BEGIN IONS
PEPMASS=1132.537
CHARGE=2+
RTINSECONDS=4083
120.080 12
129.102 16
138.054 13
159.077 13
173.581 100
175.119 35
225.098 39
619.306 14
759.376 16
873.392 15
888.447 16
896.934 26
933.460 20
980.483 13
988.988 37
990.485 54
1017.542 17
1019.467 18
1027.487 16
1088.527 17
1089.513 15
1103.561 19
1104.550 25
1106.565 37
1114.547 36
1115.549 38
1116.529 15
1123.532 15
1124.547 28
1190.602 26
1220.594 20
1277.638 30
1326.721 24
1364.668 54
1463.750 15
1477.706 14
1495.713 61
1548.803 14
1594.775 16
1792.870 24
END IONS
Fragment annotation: 175.119 -> y1 | 619.306 -> y5 | 933.460 -> y8 | 990.485 -> y9 | 1103.561 -> y10 | 1190.602 -> y11 | 1277.638 -> y12 | 1364.668 -> y13 | 1495.713 -> y14 | 1594.775 -> y15 | 1792.870 -> y17 | 896.934 -> y17 2+ | 988.988 -> y19 2+ | 159.077 -> b2 | 1477.706 -> y14-H2O | 980.483 -> y19-NH3 2+ | 1123.532 -> prec-H2O 2+
Peptide: SAEPSPTVMSSSLGSNLSELDR
Posterior probability: 99%
Mods: none | Formula: C92H154N26O38S | Cleavages seen: 13 of 21 | Measured neutral mass: 2263.059 Da

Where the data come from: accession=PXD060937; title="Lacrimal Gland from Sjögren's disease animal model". The sample was sourced from Mus musculus. Sample conditions: material: lacrimal gland; strain: BALB/c; health: healthy control; time: 38 weeks of age; extract: urea lysate, S-Trap tryptic digest. Peptides were generated by digestion with trypsin. Run on Orbitrap Fusion ETD, fragmented with HCD.